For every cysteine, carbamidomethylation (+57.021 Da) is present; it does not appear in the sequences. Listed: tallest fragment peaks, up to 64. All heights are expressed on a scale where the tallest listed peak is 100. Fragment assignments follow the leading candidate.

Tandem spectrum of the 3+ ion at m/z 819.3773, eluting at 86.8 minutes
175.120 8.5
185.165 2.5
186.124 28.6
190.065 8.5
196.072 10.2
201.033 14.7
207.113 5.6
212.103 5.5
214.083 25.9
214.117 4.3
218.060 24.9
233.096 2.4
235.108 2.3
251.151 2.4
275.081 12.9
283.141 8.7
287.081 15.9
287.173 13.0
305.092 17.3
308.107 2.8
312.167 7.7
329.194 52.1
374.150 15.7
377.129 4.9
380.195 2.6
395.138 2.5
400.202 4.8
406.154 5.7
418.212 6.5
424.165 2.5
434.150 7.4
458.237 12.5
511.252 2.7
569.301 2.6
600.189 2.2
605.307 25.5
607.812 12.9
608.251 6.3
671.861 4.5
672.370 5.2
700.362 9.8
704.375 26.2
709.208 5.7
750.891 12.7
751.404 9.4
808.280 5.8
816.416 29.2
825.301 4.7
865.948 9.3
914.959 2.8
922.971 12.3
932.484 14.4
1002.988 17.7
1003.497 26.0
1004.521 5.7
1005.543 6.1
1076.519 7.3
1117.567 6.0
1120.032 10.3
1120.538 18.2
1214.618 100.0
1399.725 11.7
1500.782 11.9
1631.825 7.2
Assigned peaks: 1214.618 -> y11, 329.194 -> y3, 816.416 -> y15++, 186.124 -> int. GK, 704.375 -> y6, 1003.497 -> y18++ 13C, 605.307 -> y5, 218.060 -> b2, 1120.538 -> y20++ 13C, 1002.988 -> y18++, 305.092 -> b3, 287.081 -> b3-H2O, 374.150 -> int. CNV, 932.484 -> y8, 287.173 -> int. TGK, 275.081 -> int. CN, 607.812 -> y11++, 750.891 -> y14++, 458.237 -> y4, 922.971 -> y17++, 1500.782 -> y14, 1399.725 -> y13, 1120.032 -> y20++, 865.948 -> y16++, 283.141 -> int. PNA, 190.065 -> a2, 175.120 -> y1, 312.167 -> y3-NH3, 434.150 -> b4-H2O, 1076.519 -> y19++, 1631.825 -> y15, 418.212 -> int. MTGK, 1117.567 -> y10, 808.280 -> b7-NH3, 709.208 -> b6-NH3, 207.113 -> int. SF-CO, 212.103 -> int. PN, 377.129 -> int. CSF-H2O, 825.301 -> b7, 671.861 -> y12++, 214.117 -> int. NV, 308.107 -> int. FC, 511.252 -> int. PNALD, 395.138 -> int. CSF, 233.096 -> int. MT, 235.108 -> int. SF
Top hit: GCSFCNVMTGKPNALDVFEPGR
Probability: 99%
Other contenders: none in contention
Modified residues: only the fixed ones
Mass error: +0.7 ppm
Matched intensity: 84%
Bonds covered: 17 of 21
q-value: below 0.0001
Taxon: Paracoccus denitrificans
Stretches of unproven order: G1-C2, N13-A14, L15-D16, P20-G21

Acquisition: Source organism: Paracoccus denitrificans PD1222. Sample conditions: strain: PD1222; material: cells; time: mid-exponential phase; extract: SDS lysate, tryptic peptides (SP3). Enzyme used for proteolysis: trypsin. Instrument = Q Exactive.